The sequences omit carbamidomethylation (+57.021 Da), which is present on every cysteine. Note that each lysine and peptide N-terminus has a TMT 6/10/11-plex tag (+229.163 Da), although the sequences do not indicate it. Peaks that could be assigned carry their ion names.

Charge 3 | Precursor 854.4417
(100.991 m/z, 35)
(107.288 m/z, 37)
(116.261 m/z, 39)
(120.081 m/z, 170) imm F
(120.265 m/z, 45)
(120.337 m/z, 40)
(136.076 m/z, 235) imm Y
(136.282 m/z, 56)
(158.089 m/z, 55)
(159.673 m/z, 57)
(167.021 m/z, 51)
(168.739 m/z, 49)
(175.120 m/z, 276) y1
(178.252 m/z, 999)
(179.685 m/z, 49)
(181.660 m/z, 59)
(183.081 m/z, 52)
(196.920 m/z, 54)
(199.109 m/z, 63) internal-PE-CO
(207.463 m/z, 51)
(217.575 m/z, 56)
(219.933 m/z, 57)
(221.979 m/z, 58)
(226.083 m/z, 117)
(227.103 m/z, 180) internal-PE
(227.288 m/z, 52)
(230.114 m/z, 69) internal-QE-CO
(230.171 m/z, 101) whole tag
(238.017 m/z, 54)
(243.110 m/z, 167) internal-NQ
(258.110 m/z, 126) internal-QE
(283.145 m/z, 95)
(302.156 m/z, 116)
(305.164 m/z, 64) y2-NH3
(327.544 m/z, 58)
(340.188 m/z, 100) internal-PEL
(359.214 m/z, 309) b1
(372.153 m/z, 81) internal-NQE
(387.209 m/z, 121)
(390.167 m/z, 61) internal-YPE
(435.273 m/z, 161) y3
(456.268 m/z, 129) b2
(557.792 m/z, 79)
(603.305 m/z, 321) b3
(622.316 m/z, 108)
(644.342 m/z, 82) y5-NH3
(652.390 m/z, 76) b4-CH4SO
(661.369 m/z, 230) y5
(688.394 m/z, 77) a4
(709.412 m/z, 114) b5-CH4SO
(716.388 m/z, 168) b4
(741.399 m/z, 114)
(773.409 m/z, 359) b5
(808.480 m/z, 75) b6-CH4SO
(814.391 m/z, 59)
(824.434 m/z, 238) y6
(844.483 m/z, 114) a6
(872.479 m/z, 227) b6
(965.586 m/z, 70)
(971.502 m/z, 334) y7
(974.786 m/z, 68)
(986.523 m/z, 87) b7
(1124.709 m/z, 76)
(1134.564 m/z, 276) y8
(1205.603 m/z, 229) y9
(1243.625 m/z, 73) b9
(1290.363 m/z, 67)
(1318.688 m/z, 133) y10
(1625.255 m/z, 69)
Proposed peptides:
  EPM(+15.99)IGVNQELAYFYPELFR (very strong)
Modifications: oxidation on M3
Molecular formula: C117[13C]4H178N25[15N]O33S
Precursor error: +6.2 ppm
Bonds covered: 15 of 18
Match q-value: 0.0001
Protein: Alpha-S1-casein (CSN1S1, P02662)
Protein's organism: Bos taurus
Precursor neutral mass: 2560.303 Da

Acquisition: Organism: Desulfitobacterium hafniense DCB-2. Conditions of this sample: strain: DCB-2; material: cells; extract: OFF-Gel peptide fraction; fraction: 01. Peptides were produced with trypsin as the protease. Data were collected with HCD fragmentation on Orbitrap Fusion Lumos.